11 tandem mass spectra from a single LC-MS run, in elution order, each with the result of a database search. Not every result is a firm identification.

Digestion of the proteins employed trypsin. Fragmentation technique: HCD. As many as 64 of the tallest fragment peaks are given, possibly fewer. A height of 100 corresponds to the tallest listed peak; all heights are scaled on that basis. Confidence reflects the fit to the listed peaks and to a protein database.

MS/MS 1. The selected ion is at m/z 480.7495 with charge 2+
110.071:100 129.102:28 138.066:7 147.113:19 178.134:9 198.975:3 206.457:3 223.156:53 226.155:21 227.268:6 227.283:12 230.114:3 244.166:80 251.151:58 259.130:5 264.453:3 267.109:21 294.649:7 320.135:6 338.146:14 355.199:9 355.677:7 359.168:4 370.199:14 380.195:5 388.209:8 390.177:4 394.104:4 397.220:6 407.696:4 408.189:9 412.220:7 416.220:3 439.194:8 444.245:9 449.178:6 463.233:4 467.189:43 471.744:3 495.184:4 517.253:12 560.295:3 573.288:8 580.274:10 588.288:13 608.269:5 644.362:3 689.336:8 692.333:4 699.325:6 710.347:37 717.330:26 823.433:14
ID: HLHEAEPK (near certain)
Formula: C42H65N13O13
Calculated monoisotopic mass: 959.4825 Da
Cleavages seen: 7 of 7
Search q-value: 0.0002
Peak annotations: 110.071: H immonium, 129.102: y1-H2O, 147.113: y1, 223.156: a2, 226.155: y2-H2O, 244.166: y2, 251.151: b2, 259.130: b4++, 267.109: internal HE, 294.649: b5++, 320.135: internal HEA-H2O, 338.146: internal HEA, 355.199: y3-H2O, 355.677: y6++, 359.168: b6++, 370.199: b3-H2O, 380.195: internal LHE, 388.209: b3, 407.696: b7++, 412.220: y7++, 444.245: y4, 467.189: internal HEAE, 471.744: precursor-H2O++, 517.253: b4, 560.295: a5, 573.288: y5, 588.288: b5, 689.336: a6, 692.333: y6-H2O, 699.325: b6-H2O, 710.347: y6, 717.330: b6, 823.433: y7

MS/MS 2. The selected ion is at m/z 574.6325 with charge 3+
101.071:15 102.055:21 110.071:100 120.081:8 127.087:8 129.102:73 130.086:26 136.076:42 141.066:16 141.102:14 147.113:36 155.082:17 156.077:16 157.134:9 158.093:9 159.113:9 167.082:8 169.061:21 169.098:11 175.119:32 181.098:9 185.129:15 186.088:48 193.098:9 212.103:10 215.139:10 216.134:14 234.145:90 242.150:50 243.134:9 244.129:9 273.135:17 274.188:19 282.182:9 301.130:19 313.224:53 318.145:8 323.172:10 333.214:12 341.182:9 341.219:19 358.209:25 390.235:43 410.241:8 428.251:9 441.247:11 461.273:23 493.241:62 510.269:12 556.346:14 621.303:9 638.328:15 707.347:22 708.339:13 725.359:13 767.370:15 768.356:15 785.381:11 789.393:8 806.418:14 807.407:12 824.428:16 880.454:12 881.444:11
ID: APLANNGSVLEQST[Dehydrated]PNK (likely); or APLANNGSVLEQS[Dehydrated]TPNK (long shot)
These differ only in where the modification sits.
Peak annotations (top candidate): 101.071: Q immonium, 102.055: E immonium, 129.102: y1-H2O, 130.086: y1-NH3, 141.102: a2, 147.113: y1, 169.098: b2, 244.129: y2-NH3, 282.182: b3, 341.182: y3-NH3, 358.209: y3, 441.247: y4, 510.269: y5-H2O, 621.303: b7-NH3, 638.328: b7, 707.347: b8-H2O, 708.339: b8-NH3, 725.359: b8, 767.370: y7-H2O, 768.356: y7-NH3, 785.381: y7, 806.418: b9-H2O, 807.407: b9-NH3, 824.428: b9, 880.454: y8-H2O, 881.444: y8-NH3

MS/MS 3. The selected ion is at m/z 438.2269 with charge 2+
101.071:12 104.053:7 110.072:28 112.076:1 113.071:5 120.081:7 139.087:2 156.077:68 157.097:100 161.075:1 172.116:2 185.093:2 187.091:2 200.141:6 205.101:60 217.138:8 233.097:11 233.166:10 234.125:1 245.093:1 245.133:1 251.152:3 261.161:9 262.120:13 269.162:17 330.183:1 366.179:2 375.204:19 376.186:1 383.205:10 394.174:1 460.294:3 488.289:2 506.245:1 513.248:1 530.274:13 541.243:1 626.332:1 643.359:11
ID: TMLFNIH (near certain)
Formula: C40H62N10O10S
Calculated monoisotopic mass: 874.4371 Da
Cleavages seen: 5 of 6
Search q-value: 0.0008
Peak annotations: 104.053: M immonium, 110.072: H immonium, 120.081: F immonium, 156.077: y1, 205.101: a2, 217.138: internal ML-CO, 233.097: b2, 233.166: internal LF-CO, 234.125: internal FN-CO, 245.133: internal ML, 251.152: y2-H2O, 261.161: internal LF, 262.120: internal FN, 269.162: y2, 366.179: y3-NH3, 375.204: internal LFN, 383.205: y3, 488.289: internal LFNI, 506.245: internal MLFN, 513.248: y4-NH3, 530.274: y4, 626.332: y5-NH3, 643.359: y5

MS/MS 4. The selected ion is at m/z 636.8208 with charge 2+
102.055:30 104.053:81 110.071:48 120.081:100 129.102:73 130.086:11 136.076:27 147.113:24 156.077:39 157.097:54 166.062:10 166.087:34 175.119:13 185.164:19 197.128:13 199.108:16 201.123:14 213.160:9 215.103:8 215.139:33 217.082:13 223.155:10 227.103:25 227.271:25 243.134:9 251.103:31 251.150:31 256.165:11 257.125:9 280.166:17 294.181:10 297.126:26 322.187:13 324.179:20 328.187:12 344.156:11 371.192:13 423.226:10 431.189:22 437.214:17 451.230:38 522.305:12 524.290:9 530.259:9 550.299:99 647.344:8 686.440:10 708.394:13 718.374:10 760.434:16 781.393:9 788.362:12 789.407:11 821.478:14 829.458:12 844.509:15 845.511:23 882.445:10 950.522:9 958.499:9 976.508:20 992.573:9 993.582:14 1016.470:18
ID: IHAEVPLSEMF (near certain)
Formula: C58H89N13O17S
Calculated monoisotopic mass: 1271.6220 Da
Cleavages seen: 8 of 10
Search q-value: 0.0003
Peak annotations: 102.055: E immonium, 104.053: M immonium, 110.071: H immonium, 120.081: F immonium, 166.087: y1, 197.128: internal VP, 201.123: internal LS, 217.082: internal SE, 223.155: a2, 251.150: b2, 297.126: y2, 322.187: b3, 324.179: b6++, 437.214: internal HAEV, 451.230: b4, 522.305: a5, 550.299: b5, 647.344: b6, 760.434: b7, 829.458: b8-H2O, 958.499: b9-H2O, 976.508: b9

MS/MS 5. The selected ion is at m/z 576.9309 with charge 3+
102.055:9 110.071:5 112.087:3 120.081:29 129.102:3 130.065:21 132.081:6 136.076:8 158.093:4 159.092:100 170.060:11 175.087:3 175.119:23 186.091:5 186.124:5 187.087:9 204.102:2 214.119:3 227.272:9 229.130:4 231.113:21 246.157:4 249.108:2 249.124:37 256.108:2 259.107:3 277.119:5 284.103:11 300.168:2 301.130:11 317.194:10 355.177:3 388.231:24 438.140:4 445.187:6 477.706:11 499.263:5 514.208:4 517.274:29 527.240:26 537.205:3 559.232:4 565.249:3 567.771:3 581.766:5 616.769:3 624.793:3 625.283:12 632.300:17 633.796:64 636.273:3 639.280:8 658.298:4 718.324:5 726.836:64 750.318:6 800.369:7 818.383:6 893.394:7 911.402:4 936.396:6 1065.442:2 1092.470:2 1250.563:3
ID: no peptide assigned

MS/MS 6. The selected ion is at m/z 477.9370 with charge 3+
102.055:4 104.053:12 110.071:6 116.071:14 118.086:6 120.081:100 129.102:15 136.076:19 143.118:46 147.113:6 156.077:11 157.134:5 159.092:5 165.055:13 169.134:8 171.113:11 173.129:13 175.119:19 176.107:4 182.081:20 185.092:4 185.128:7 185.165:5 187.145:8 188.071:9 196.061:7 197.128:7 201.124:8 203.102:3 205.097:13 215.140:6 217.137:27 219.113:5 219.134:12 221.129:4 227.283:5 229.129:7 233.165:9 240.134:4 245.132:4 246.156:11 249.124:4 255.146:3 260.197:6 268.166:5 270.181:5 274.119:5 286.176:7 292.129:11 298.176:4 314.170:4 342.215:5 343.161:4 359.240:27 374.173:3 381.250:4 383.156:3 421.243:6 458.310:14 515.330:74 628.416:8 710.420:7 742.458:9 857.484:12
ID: GLFGSLDNLGVLAR (near certain)
Formula: C64H106N18O19
Calculated monoisotopic mass: 1430.7882 Da
Cleavages seen: 9 of 13
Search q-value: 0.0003
Peak annotations: 120.081: F immonium, 143.118: a2, 157.134: internal LA-CO, 171.113: b2, 173.129: internal SL-CO, 175.119: y1, 185.128: internal LA, 201.124: internal SL, 205.097: internal FG, 229.129: y2-NH3, 246.156: y2, 270.181: internal LGV, 274.119: internal FGS-H2O, 292.129: internal FGS, 342.215: y3-NH3, 343.161: internal LDN, 359.240: y3, 458.310: y4, 515.330: y5, 628.416: y6, 742.458: y7, 857.484: y8

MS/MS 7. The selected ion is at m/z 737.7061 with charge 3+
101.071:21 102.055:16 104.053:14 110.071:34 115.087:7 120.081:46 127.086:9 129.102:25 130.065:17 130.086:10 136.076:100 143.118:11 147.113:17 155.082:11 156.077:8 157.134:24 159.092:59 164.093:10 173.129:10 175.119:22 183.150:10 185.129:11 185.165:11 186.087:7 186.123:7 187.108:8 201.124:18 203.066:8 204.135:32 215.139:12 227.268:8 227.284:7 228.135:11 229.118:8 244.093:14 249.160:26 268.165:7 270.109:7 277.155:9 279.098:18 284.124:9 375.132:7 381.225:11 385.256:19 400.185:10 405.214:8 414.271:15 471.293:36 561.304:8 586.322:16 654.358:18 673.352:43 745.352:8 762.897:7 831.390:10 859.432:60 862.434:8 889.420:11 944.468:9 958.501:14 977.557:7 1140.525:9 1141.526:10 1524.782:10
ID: YIQGVDSVYDLVWSDGPLGK (near certain)
Formula: C102H151N23O32
Calculated monoisotopic mass: 2210.0895 Da
Cleavages seen: 13 of 19
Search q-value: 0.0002
Peak annotations: 101.071: Q immonium, 127.086: internal GP-CO, 129.102: y1-H2O, 130.086: y1-NH3, 136.076: Y immonium, 147.113: y1, 155.082: internal GP, 159.092: W immonium, 186.087: internal QG, 186.123: y2-H2O, 187.108: y2-NH3, 201.124: internal DL-CO, 203.066: internal DS, 204.135: y2, 229.118: internal DL, 249.160: a2, 268.165: internal GPL, 270.109: internal DGP, 277.155: b2, 279.098: internal YD, 400.185: internal QGVD, 405.214: b3, 414.271: y4, 471.293: y5, 561.304: b5, 586.322: y6, 673.352: y7, 745.352: b7-H2O, 859.432: y8, 862.434: b8, 958.501: y9, 1140.525: b10, 1141.526: b10 M+1

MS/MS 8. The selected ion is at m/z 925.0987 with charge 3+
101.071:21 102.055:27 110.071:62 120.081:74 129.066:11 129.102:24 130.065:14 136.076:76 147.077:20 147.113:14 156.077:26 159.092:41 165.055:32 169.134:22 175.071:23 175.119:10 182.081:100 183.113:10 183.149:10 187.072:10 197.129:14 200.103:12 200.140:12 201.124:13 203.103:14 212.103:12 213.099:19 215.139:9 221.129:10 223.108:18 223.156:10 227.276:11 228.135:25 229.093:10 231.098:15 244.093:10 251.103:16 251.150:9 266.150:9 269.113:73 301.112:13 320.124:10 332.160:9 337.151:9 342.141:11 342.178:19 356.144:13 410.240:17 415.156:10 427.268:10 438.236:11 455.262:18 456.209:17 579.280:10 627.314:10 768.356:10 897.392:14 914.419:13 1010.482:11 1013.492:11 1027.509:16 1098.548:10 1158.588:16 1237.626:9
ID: GGLNLSNEELAQTFTEWNNGELSSY (very likely)
Formula: C120H177N31O45
Calculated monoisotopic mass: 2772.2515 Da
Cleavages seen: 9 of 24
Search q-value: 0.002
Peak annotations: 101.071: Q immonium, 102.055: E immonium, 120.081: F immonium, 136.076: Y immonium, 147.077: internal SS-CO, 159.092: W immonium, 175.071: internal SS, 182.081: y1, 183.113: internal LS-H2O, 187.072: internal GE, 200.103: internal AQ, 200.140: a3, 201.124: internal LS, 203.103: internal TE-CO, 228.135: b3, 229.093: internal NN, 231.098: internal TE, 244.093: internal NE, 251.103: y2-H2O, 269.113: y2, 301.112: internal NGE, 342.178: b4, 356.144: y3, 415.156: internal NNGE, 427.268: a5, 438.236: b5-NH3, 455.262: b5, 768.356: b8-NH3, 897.392: b9-NH3, 914.419: b9, 1010.482: b10-NH3, 1027.509: b10, 1098.548: b11

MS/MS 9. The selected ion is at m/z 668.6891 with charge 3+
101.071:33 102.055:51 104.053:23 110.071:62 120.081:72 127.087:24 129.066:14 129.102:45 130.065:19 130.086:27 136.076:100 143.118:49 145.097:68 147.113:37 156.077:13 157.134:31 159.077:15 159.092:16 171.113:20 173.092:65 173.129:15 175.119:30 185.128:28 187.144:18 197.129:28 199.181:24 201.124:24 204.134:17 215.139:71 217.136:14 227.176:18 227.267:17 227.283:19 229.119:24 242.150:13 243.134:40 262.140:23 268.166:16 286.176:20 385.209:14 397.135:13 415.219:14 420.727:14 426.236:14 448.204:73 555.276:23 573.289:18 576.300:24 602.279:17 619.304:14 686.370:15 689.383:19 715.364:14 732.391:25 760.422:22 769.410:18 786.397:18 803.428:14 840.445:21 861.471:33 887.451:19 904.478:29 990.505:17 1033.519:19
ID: TAIESALTALETALK[Carbamyl]GEDK (very likely)
Formula: C85H146N22O33
Calculated monoisotopic mass: 2003.0423 Da
Cleavages seen: 13 of 18
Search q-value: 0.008
Peak annotations: 102.055: E immonium, 129.102: y1-H2O, 130.086: y1-NH3, 145.097: a2, 147.113: y1, 173.092: b2, 262.140: y2, 268.166: b3-H2O, 286.176: b3, 415.219: b4, 448.204: y4, 555.276: b6-H2O, 573.289: b6, 602.279: y5-NH3, 619.304: y5, 686.370: b7, 715.364: y6-NH3, 732.391: y6, 769.410: b8-H2O, 786.397: y7-NH3, 803.428: y7, 840.445: b9-H2O, 887.451: y8-NH3, 904.478: y8, 1033.519: y9

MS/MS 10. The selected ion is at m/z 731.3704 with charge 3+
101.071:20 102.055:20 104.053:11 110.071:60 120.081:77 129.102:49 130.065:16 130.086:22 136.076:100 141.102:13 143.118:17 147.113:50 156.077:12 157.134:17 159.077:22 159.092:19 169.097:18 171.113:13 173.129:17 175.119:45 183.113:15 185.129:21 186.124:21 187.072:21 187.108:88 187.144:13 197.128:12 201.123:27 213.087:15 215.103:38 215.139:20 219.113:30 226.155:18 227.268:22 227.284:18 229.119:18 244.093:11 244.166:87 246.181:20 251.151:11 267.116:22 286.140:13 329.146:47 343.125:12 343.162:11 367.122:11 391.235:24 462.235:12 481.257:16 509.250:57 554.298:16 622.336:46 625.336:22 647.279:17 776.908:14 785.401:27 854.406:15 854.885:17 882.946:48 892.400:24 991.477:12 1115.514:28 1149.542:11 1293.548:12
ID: DVNVPDIGSDEVEVTEILVK + a sodium ion in place of a proton (+21.982 Da) (site open) (toss-up)
Peak annotations: 102.055: E immonium, 129.102: y1-H2O, 130.086: y1-NH3, 147.113: y1, 187.108: a2, 215.103: b2, 246.181: y2, 329.146: b3, 776.908: y14++, 882.946: y16++

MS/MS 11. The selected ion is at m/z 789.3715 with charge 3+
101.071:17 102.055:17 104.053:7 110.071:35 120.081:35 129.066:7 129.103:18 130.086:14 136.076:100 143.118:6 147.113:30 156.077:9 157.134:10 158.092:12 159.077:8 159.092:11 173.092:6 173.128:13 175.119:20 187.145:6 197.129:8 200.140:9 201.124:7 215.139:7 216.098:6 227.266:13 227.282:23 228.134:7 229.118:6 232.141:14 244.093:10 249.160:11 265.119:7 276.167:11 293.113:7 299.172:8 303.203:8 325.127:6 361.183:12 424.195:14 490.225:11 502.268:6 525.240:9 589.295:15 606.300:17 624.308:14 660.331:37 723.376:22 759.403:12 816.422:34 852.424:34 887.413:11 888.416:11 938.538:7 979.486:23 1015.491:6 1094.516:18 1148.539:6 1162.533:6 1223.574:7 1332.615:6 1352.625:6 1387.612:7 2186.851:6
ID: [Carbamyl]-SHGVTVVEYEQDYGVAVEEGR (very likely)
Formula: C101H152N28O38
Calculated monoisotopic mass: 2365.0822 Da
Cleavages seen: 17 of 20
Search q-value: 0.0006
Peak annotations: 101.071: Q immonium, 102.055: E immonium, 110.071: H immonium, 136.076: Y immonium, 158.092: y1-NH3, 173.128: internal VT-CO, 175.119: y1, 201.124: internal VT, 216.098: internal QD-CO, 228.134: internal GVA, 229.118: internal VE, 232.141: y2, 244.093: internal QD, 265.119: internal EY-CO, 293.113: internal EY, 325.127: b3, 361.183: y3, 424.195: b4, 490.225: y4, 525.240: b5, 589.295: y5, 606.300: b6-H2O, 624.308: b6, 660.331: y6, 723.376: b7, 759.403: y7, 816.422: y8, 852.424: b8, 979.486: y9, 1015.491: b9, 1094.516: y10, 1387.612: b12